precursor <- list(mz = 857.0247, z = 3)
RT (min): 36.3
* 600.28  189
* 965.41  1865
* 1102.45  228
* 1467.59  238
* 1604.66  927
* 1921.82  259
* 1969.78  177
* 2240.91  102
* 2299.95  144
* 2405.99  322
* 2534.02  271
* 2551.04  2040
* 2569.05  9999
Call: GRDRDYSDHPSGGSYRDSYESY
Estimated probability: 60%
Matched peaks:
mz,ion
2569.05,parent
965.41,b8
1604.66,y14
1921.82,b17
1467.59,y13
1102.45,b9
600.28,b5
1969.78,y17
2240.91,y19

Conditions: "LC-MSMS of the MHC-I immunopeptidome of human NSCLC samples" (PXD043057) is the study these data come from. The material is from Homo sapiens. Sample conditions: material: lung tumor tissue; clinical group: non-small cell lung carcinoma; extract: MHC class I immunoprecipitation (W6/32), eluted peptides. Proteolytic digestion was not part of the sample preparation. Spectrometer: orbitrap.